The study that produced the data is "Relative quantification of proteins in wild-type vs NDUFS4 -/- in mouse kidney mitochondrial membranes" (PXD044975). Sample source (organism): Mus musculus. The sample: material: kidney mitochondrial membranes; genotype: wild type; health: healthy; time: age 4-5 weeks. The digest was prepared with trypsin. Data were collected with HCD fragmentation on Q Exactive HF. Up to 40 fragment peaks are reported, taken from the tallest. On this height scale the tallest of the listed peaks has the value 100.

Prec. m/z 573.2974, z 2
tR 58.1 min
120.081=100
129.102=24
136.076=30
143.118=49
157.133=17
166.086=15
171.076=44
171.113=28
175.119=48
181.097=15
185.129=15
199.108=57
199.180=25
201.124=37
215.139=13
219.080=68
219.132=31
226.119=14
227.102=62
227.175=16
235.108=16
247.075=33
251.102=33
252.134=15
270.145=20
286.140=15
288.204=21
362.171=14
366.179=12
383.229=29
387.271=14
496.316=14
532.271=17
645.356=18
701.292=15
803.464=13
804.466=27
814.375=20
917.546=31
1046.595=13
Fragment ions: y2 +LS = 219.132 | b2 +DM = 247.075 | b7 = 701.292 | b8 +L = 814.375 | y2-H2O = 201.124 | a2 = 219.080
Candidates:
#1 DMANPTALLLS (70%)
Neutral mass: 1144.580 Da